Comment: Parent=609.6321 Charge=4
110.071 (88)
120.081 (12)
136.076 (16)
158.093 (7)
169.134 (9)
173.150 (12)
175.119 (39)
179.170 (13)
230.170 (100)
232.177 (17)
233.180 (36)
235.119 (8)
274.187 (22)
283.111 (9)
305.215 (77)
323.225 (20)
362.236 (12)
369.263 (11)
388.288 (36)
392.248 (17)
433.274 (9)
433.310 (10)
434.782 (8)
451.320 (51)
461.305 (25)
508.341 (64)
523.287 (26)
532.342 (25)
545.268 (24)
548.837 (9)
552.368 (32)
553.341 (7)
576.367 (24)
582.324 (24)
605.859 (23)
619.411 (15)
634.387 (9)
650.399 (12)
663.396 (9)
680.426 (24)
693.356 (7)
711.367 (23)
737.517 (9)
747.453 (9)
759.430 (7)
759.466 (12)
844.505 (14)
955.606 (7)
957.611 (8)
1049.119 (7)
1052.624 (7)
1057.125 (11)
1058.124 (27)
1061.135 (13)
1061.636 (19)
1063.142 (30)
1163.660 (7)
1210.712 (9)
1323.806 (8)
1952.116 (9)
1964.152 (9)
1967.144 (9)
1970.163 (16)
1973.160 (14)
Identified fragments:
451.320  y1
552.368  y2
680.426  y3
737.517  b1
369.263  b1++
434.782  b2++
548.837  b4++
1210.712  b5
605.859  b5++
1323.806  b6
433.310  y1-H2O
663.396  y3-NH3
305.215  intact tag
Top candidate: [+304.2071]-K[+304.2071]MVENIK[+304.2071]QTK[+304.2071], probability 99%
Modifications: a TMTpro tag on the N-terminus, a TMTpro tag on K1, a TMTpro tag on K7 and a TMTpro tag on K10
Precursor error: -3.9 ppm
Share of listed intensity explained: 22%
Bonds covered: 8 of 9
Protein's organism: Homo sapiens
Neutral mass: 2434.499 Da
Residues whose order the peaks leave open: V3-E4

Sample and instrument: The specimen is from Homo sapiens. Sample conditions: strain: LNCaP; material: nuclear lysate. Digestion: trypsin. Fragmentation was carried out by HCD, with Orbitrap Exploris 480 as the instrument.